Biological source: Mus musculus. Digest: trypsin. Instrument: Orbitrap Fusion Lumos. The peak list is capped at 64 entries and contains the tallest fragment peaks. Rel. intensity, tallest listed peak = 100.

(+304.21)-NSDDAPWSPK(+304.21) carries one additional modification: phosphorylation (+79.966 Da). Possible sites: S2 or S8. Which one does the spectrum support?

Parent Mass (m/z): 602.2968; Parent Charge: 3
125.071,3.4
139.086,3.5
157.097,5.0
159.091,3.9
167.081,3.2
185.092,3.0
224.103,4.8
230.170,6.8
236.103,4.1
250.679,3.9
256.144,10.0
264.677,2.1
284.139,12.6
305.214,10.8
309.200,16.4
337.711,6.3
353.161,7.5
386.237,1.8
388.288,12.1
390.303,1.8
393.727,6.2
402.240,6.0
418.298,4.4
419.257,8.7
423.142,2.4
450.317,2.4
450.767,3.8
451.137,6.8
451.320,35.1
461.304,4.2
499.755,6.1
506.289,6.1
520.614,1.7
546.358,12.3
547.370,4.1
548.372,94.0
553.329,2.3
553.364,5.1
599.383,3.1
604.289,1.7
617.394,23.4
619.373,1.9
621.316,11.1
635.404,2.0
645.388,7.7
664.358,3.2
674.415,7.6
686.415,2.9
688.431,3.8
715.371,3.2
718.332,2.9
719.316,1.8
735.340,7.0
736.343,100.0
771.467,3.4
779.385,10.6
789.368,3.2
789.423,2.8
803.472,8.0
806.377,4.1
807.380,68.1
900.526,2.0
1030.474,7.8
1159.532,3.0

Localized to S8: (+304.21)-NSDDAPWS(+79.97)PK(+304.21). What is seen for b3 at 621.316, b4 at 736.343 and b5 at 807.380 fits S8 and does not fit S2.

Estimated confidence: 99%
Labelled peaks:
mz,ion
159.091,Imm-W
256.144,int(PW-CO)
284.139,int(PW)
305.214,tag ion
309.200,y3-H3PO4++
402.240,y4-H3PO4++
419.257,b1
450.767,y5-H3PO4++
451.137,int(PWS(+79.97))
451.320,y1
499.755,y5++
506.289,b2
548.372,y2
604.289,b3-NH3
617.394,y3-H3PO4
621.316,b3
715.371,y3
718.332,b4-H2O
719.316,b4-NH3
736.343,b4
779.385,a5
789.368,b5-H2O
803.472,y4-H3PO4
807.380,b5
900.526,y5-H3PO4
1159.532,b8-H3PO4